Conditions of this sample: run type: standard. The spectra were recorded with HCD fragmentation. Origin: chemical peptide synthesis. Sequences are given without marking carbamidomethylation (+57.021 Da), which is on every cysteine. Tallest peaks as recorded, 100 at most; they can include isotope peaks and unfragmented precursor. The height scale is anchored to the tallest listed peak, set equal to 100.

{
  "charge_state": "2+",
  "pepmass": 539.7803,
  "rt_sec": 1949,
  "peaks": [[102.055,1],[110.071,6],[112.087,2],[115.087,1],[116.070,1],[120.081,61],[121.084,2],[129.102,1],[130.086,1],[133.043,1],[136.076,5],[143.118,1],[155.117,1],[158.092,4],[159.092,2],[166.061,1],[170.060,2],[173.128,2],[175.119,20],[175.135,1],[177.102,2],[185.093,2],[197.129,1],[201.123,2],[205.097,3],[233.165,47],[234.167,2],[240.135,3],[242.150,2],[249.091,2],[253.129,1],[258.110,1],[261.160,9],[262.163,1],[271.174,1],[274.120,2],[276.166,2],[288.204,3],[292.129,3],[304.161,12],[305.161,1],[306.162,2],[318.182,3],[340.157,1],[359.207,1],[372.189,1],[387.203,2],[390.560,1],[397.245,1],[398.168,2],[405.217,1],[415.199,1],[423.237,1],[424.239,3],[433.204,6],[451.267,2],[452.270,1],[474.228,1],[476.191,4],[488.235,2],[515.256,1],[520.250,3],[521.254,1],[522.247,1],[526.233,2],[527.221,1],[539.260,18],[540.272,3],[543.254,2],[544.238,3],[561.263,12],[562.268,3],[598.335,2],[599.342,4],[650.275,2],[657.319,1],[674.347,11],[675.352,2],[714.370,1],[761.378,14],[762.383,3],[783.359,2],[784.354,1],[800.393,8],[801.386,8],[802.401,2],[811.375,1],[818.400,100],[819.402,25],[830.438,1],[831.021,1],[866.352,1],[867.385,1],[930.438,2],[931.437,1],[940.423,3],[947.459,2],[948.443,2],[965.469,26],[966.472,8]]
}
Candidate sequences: {"LFGSLQEER": "99%"}
Chemical formula: C47H75N13O16
Precursor mass error: +0.5 ppm
Matched intensity: 76%
Backbone bonds with an ion: 8 of 8
Measured neutral mass: 1077.546 Da
Order not fixed by the main ion series: none
Fragment assignments: 102.055: imm E | 112.087: imm R-17 | 120.081: imm F | 121.084: imm F 13C | 158.092: y1-17 | 173.128: internal SL-28 | 175.119: y1 | 177.102: internal FG-28 | 201.123: internal SL | 205.097: internal FG | 233.165: a2 | 234.167: a2 13C | 242.150: internal LQ | 258.110: internal QE | 261.160: b2 | 262.163: b2 13C | 274.120: internal FGS-18 | 292.129: internal FGS | 304.161: y2 | 318.182: b3 | 372.189: y6-18^2+ | 387.203: b4-18 | 405.217: b4 | 433.204: y3 | 474.228: y8-18^2+ | 543.254: y4-18 | 544.238: y4-17 | 561.263: y4 | 562.268: y4 13C | 657.319: y5-17 | 674.347: y5 | 675.352: y5 13C | 761.378: y6 | 762.383: y6 13C | 800.393: y7-18 | 818.400: y7 | 819.402: y7 13C | 947.459: y8-18 | 948.443: y8-17 | 965.469: y8 | 966.472: y8 13C